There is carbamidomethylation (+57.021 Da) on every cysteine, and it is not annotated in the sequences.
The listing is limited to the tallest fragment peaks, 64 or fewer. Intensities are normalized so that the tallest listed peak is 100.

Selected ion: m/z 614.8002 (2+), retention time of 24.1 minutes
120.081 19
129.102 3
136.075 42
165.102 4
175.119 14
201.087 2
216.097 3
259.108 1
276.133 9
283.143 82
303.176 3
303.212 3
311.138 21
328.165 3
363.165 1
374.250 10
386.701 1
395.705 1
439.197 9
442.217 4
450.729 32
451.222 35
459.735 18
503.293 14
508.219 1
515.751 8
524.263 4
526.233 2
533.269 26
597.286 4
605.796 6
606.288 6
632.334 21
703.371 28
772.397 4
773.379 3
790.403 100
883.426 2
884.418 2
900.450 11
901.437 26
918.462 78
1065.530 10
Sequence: YFQSAEEAKR 0.99
Elemental formula: C54H81N15O18
Calculated mass: 1227.5884 Da
Mass error: -2.1 ppm
Share of listed intensity explained: 95%
Bonds covered: 9 of 9
From protein: tRNA (adenine(37)-N6)-methyltransferase (TRMO, Q9BU70)
Species: Homo sapiens
Stretches of unproven order: none
Fragment annotation: 175.12 [y1 +R]; 303.21 [y2 +K]; 374.25 [y3 +A]; 503.29 [y4 +E]; 632.33 [y5 +E]; 703.37 [y6 +A]; 790.40 [y7 +S]; 395.71 [y7²⁺]; 918.46 [y8 +Q]; 459.74 [y8²⁺]; 1065.53 [y9 +F]; 533.27 [y9²⁺]; 311.14 [b2 +YF]; 439.20 [b3 +Q]; 526.23 [b4 +S]; 772.40 [y7-H2O]; 773.38 [y7-NH3]; 386.70 [y7-H2O²⁺]; 900.45 [y8-H2O]; 901.44 [y8-NH3]; 450.73 [y8-H2O²⁺]; 451.22 [y8-NH3²⁺]; 524.26 [y9-H2O²⁺]; 508.22 [b4-H2O]; 283.14 [a2]; 605.80 [p-H2O²⁺]; 606.29 [p-NH3²⁺]; 201.09 [internal AE]; 216.10 [internal QS]; 276.13 [internal FQ]; 363.17 [internal FQS]; 120.08 [imm(F)]; 136.08 [imm(Y)]

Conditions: The material is from Homo sapiens. For digestion, trypsin was used. The data were collected using HCD fragmentation.